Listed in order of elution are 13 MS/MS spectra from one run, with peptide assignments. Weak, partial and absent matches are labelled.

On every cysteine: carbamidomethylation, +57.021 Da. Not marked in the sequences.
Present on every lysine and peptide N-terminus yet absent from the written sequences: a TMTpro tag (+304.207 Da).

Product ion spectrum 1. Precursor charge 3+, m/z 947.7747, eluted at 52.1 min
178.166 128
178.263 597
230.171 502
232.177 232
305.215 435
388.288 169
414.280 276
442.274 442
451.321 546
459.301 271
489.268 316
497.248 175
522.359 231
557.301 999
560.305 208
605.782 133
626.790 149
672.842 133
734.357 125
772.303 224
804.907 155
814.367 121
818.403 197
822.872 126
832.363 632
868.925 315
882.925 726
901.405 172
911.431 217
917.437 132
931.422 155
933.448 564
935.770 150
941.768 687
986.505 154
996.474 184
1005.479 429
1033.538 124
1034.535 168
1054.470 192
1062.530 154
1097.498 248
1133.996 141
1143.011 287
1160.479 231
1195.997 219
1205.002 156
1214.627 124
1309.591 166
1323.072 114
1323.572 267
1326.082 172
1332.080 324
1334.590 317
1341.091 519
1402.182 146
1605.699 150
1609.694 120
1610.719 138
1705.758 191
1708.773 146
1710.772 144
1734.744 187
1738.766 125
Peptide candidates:
* HDCDLLREQYEEEMEAK + a calcium ion in place of two protons (+37.947 Da) (site open)	40%
Ions assigned: 451.32 -> y1, 522.36 -> y2, 1005.48 -> y13(2+), 1143.01 -> y15(2+), 442.27 -> b1, 557.30 -> b2, 832.36 -> b4, 1214.63 -> b7, 901.41 -> b11(2+), 1160.48 -> b15(2+), 1196.00 -> b16(2+), 996.47 -> y13-H2O(2+), 1054.47 -> y14-NH3(2+), 1134.00 -> y15-H2O(2+), 414.28 -> a1, 941.77 -> p-H2O(3+), 305.22 -> cleaved tag

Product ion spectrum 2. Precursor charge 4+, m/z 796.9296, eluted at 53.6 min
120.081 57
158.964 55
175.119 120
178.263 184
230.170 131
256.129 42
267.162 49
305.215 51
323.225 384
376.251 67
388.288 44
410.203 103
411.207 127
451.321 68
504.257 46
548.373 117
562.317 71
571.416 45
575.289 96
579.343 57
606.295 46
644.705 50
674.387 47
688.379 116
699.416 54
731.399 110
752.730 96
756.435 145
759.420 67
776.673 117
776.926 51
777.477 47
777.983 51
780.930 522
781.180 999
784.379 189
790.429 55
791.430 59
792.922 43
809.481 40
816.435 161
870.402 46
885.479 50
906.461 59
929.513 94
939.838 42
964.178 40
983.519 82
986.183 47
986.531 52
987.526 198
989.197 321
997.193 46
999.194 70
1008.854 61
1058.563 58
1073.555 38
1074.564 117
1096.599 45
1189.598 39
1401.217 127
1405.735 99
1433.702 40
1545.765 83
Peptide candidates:
* KKM(+15.99)EGDLNEMEIQLSQANR with a sodium ion in place of a proton (+21.982 Da); the site is not settled	75%
* KKMEGDLNEM(+15.99)EIQLSQANR plus a sodium ion in place of a proton (+21.982 Da), site not determined	15%
Localization is not certain.
Ions assigned (first sequence): 175.12 -> y1, 575.29 -> y5, 688.38 -> y6, 816.44 -> y7, 929.51 -> y8, 1058.56 -> y9, 1189.60 -> y10, 784.38 -> y13(2+), 870.40 -> y15(2+), 809.48 -> b6(2+), 752.73 -> b11(3+), 790.43 -> b12(3+), 780.93 -> p-CH4SO(4+), 305.22 -> cleaved tag, 781.18 -> p-CH4SO(4+)+i

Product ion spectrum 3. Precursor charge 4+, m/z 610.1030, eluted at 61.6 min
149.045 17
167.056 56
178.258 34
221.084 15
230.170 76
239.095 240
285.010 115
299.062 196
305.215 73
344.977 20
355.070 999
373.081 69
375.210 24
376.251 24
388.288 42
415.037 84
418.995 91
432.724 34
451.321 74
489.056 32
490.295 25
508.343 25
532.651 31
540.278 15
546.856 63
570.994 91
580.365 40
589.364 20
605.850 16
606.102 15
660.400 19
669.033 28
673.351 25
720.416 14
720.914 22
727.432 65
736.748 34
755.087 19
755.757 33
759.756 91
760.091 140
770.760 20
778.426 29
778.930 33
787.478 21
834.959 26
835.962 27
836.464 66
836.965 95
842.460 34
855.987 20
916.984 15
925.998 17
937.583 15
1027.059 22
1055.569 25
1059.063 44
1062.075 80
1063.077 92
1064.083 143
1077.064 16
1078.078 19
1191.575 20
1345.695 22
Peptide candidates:
* ANVAKPGLVDDFEK + a sodium ion in place of a proton (+21.982 Da) (site open)	40%
Ions assigned: 451.32 -> y1, 580.37 -> y2, 727.43 -> y3, 432.72 -> y4(2+), 1345.70 -> y9, 673.35 -> y9(2+), 376.25 -> b1, 490.30 -> b2, 589.36 -> b3, 660.40 -> b4, 546.86 -> b5(2+), 787.48 -> b10(2+), 855.99 -> b11(2+), 605.85 -> p-NH3(4+), 305.22 -> cleaved tag, 606.10 -> p-NH3(4+)+i

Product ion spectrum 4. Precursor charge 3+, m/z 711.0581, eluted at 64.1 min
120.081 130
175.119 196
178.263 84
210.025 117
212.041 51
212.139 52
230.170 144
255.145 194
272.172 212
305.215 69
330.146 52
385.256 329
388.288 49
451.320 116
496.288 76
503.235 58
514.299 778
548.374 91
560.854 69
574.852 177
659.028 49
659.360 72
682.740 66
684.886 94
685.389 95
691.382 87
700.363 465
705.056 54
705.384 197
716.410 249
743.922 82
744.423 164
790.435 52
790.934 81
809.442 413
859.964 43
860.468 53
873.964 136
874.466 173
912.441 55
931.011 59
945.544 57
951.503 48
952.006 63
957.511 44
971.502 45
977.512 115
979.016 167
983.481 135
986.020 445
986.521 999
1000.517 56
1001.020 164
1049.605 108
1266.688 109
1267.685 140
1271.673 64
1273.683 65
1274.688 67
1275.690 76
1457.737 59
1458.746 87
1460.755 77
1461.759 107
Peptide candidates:
* FKLEAPDADELPR and a sodium ion in place of a proton (+21.982 Da), position not fixed by the fragments	90%
Ions assigned: 175.12 -> y1, 272.17 -> y2, 385.26 -> y3, 514.30 -> y4, 700.36 -> y6, 912.44 -> y8, 983.48 -> y9, 574.85 -> b4(2+), 716.41 -> b7(2+), 809.44 -> b9(2+), 873.96 -> b10(2+), 255.15 -> y2-NH3, 496.29 -> y4-H2O, 705.06 -> p-H2O(3+), 705.38 -> p-NH3(3+), 120.08 -> immonium F, 305.22 -> cleaved tag, 874.47 -> b10(2+)+i

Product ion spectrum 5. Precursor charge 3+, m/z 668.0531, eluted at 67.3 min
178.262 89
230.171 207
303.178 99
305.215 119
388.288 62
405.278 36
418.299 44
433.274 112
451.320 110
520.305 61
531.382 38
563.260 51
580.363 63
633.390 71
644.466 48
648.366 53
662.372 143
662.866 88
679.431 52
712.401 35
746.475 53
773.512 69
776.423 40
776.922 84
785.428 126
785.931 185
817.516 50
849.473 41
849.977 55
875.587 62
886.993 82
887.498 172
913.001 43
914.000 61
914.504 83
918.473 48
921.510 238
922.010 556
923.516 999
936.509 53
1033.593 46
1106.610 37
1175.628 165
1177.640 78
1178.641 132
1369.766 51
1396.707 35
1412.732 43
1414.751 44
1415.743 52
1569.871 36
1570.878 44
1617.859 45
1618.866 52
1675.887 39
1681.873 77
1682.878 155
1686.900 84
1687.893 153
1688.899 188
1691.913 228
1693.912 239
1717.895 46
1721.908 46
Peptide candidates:
* QSILAIQNEVEK with a sodium ion in place of a proton (+21.982 Da) (unlocalised)	75%
Ions assigned: 451.32 -> y1, 580.36 -> y2, 679.43 -> y3, 1369.77 -> y9, 1569.87 -> y11, 433.27 -> b1, 520.31 -> b2, 633.39 -> b3, 746.48 -> b4, 817.52 -> b5, 405.28 -> a1, 662.37 -> p-NH3(3+), 305.22 -> cleaved tag, 1570.88 -> y11+i

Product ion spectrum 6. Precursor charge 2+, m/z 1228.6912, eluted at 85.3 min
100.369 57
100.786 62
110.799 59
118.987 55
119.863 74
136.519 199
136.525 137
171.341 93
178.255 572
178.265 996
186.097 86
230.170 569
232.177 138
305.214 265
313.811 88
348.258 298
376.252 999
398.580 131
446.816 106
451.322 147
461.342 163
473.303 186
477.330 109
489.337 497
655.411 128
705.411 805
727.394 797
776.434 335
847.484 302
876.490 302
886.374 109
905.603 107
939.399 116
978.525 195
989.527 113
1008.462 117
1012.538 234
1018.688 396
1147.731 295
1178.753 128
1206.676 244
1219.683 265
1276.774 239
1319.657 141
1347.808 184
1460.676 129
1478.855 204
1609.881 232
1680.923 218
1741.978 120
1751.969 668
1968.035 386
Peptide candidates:
* AITDAAMMAEELKK + a sodium ion in place of a proton (+21.982 Da) (site open)	90%
Ions assigned: 451.32 -> y1, 1147.73 -> y4, 1276.77 -> y5, 1347.81 -> y6, 1478.86 -> y7, 1609.88 -> y8, 1680.92 -> y9, 1751.97 -> y10, 876.49 -> y10(2+), 1968.04 -> y12, 376.25 -> b1, 489.34 -> b2, 705.41 -> b4, 847.48 -> b6, 978.53 -> b7, 1460.68 -> b11, 348.26 -> a1, 461.34 -> a2, 1219.68 -> p-H2O(2+), 305.21 -> cleaved tag

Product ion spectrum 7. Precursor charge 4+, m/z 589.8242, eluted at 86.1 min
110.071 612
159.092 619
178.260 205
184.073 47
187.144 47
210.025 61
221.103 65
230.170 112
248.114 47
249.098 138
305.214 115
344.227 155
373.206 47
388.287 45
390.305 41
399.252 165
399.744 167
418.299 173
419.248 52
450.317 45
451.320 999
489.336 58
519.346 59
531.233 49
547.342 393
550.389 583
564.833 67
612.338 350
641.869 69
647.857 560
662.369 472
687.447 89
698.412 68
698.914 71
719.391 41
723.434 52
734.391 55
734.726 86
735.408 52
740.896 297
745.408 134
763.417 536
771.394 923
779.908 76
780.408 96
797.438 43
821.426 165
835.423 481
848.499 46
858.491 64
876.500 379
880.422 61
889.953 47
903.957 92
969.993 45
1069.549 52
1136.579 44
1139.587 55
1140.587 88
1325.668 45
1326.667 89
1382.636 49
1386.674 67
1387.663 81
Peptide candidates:
* LEDTLWAGLTDQHVK plus a sodium ion in place of a proton (+21.982 Da), site not determined	90%
Ions assigned: 451.32 -> y1, 550.39 -> y2, 687.45 -> y3, 344.23 -> y3(2+), 612.34 -> y8(2+), 647.86 -> y9(2+), 740.90 -> y10(2+), 797.44 -> y11(2+), 969.99 -> y14(2+), 418.30 -> b1, 547.34 -> b2, 662.37 -> b3, 763.42 -> b4, 876.50 -> b5, 903.96 -> b13(2+), 399.74 -> y4-NH3(2+), 745.41 -> b4-H2O, 858.49 -> b5-H2O, 390.31 -> a1, 519.35 -> a2, 110.07 -> immonium H, 159.09 -> immonium W, 305.21 -> cleaved tag

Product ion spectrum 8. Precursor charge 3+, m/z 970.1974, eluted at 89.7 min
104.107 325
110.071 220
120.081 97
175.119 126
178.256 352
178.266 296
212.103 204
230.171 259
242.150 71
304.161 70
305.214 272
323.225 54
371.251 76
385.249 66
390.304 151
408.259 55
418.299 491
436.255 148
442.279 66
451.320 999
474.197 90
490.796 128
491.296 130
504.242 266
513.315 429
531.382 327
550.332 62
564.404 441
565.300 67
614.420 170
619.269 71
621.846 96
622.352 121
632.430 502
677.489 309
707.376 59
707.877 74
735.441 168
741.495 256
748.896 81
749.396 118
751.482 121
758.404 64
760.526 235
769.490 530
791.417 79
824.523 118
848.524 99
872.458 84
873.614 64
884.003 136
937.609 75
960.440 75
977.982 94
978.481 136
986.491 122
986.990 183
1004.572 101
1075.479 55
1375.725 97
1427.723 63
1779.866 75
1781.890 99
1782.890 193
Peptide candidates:
* IITHPNFN(+0.98)GNTLDNDIM(+15.99)LIK	95%
Ions assigned: 451.32 -> y1, 564.40 -> y2, 677.49 -> y3, 824.52 -> y4, 937.61 -> y5, 418.30 -> b1, 531.38 -> b2, 632.43 -> b3, 769.49 -> b4, 385.25 -> b4(2+), 490.80 -> b6(2+), 621.85 -> b8(2+), 707.38 -> b10(2+), 986.49 -> b15(2+), 760.53 -> y4-CH4SO, 873.61 -> y5-CH4SO, 614.42 -> b3-H2O, 751.48 -> b4-H2O, 848.52 -> b5-H2O, 748.90 -> b11-H2O(2+), 977.98 -> b15-NH3(2+), 390.30 -> a1, 741.50 -> a4, 212.10 -> internal PN, 474.20 -> internal PNFN(+0.98), 110.07 -> immonium H, 120.08 -> immonium F, 305.21 -> cleaved tag, 491.30 -> b6(2+)+i, 622.35 -> b8(2+)+i, 707.88 -> b10(2+)+i, 749.40 -> b11-H2O(2+)+i, 978.48 -> b15-NH3(2+)+i, 986.99 -> b15(2+)+i

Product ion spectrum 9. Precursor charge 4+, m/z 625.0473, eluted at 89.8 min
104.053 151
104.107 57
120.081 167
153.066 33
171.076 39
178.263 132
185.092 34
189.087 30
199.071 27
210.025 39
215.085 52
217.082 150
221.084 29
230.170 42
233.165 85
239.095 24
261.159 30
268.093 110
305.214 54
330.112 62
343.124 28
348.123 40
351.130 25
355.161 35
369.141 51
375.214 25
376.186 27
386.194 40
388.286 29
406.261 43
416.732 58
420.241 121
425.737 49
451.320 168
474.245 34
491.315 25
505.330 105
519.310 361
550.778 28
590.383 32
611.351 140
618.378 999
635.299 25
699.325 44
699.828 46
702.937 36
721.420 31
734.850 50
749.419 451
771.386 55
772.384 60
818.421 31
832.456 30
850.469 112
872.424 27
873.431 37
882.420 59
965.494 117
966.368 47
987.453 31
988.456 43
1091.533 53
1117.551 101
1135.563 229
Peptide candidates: unknown

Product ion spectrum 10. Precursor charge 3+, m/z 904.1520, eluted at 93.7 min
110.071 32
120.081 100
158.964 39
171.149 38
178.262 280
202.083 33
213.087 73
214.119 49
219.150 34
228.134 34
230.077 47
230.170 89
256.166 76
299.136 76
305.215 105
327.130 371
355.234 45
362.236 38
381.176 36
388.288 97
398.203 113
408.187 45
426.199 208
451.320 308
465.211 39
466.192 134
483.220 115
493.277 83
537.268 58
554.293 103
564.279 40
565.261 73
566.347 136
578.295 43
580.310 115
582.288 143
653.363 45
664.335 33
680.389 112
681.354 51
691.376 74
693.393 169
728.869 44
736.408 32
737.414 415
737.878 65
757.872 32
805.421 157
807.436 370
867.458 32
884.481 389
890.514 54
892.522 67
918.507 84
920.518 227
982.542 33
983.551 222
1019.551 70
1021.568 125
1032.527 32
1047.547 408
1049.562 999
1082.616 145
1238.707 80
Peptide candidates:
* GM(+15.99)S(-18.01)LNLEPDNVGVVVFGNDK	90%
Ions assigned: 451.32 -> y1, 566.35 -> y2, 680.39 -> y3, 737.41 -> y4, 884.48 -> y5, 983.55 -> y6, 1082.62 -> y7, 1238.71 -> y9, 362.24 -> b1, 578.30 -> b3, 691.38 -> b4, 805.42 -> b5, 918.51 -> b6, 1047.55 -> b7, 867.46 -> y5-NH3, 890.51 -> a6, 1019.55 -> a7, 256.17 -> internal VGV, 327.13 -> internal PDN, 355.23 -> internal VGVV, 426.20 -> internal PDNV, 483.22 -> internal PDNVG, 582.29 -> internal PDNVGV, 120.08 -> immonium F, 305.22 -> cleaved tag

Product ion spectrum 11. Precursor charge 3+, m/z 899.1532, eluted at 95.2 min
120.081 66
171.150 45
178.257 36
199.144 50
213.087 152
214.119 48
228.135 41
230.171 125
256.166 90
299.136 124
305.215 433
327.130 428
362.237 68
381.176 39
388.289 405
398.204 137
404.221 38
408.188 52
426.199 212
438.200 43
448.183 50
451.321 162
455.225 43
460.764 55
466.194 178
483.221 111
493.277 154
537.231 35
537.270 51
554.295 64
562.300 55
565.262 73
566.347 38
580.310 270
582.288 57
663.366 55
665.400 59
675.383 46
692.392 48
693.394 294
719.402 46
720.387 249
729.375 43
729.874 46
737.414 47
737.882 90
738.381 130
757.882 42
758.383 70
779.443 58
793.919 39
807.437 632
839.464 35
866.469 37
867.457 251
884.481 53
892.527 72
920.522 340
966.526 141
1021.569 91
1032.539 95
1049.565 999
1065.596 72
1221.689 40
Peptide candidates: unassigned

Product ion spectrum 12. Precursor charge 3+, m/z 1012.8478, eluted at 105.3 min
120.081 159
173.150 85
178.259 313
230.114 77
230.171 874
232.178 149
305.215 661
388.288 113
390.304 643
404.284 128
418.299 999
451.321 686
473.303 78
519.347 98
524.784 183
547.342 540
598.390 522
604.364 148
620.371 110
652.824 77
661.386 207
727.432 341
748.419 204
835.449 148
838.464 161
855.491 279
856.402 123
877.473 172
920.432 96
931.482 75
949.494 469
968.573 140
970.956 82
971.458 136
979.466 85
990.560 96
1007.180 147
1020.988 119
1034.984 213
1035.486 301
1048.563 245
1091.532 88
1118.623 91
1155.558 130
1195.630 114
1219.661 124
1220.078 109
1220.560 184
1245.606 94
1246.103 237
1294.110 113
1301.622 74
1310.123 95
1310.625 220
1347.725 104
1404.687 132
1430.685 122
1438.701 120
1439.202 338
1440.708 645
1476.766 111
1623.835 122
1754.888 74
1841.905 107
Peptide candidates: unknown

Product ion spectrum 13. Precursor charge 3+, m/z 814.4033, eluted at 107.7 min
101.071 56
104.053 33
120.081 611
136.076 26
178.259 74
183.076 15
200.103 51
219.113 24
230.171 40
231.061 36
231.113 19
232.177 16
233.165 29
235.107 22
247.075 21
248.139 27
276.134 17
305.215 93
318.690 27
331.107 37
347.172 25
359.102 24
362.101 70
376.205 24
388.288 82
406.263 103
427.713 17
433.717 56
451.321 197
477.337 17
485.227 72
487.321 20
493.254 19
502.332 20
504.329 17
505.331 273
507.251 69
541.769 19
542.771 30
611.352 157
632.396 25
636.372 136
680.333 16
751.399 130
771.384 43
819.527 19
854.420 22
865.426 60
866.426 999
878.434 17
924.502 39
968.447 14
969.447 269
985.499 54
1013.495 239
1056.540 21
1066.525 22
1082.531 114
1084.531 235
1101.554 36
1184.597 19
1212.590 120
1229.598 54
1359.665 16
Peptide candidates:
* TVMDDFAQFLDT(-18.01)CCK	80%
* TVMDDFAQFLD(-18.01)TCCK	10%
Localization is not certain.
Ions assigned (first sequence): 451.32 -> y1, 611.35 -> y2, 771.38 -> y3, 854.42 -> y4, 427.71 -> y4(2+), 969.45 -> y5, 485.23 -> y5(2+), 1082.53 -> y6, 541.77 -> y6(2+), 1229.60 -> y7, 406.26 -> b1, 505.33 -> b2, 636.37 -> b3, 751.40 -> b4, 866.43 -> b5, 1013.50 -> b6, 1084.53 -> b7, 1212.59 -> b8, 1359.67 -> b9, 487.32 -> b2-H2O, 1066.53 -> b7-H2O, 477.34 -> a2, 985.50 -> a6, 1056.54 -> a7, 1184.60 -> a8, 200.10 -> internal AQ, 219.11 -> internal FA, 231.06 -> internal DD, 247.08 -> internal MD, 248.14 -> internal QF-CO, 276.13 -> internal QF, 347.17 -> internal FAQ, 359.10 -> internal DT(-18.01)C, 362.10 -> internal MDD, 101.07 -> immonium Q, 104.05 -> immonium M, 120.08 -> immonium F, 305.22 -> cleaved tag

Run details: Species: Mus musculus. Sample conditions: material: heart. Digestion was done with trypsin. Acquisition details: instrument Orbitrap Fusion Lumos, fragmentation HCD.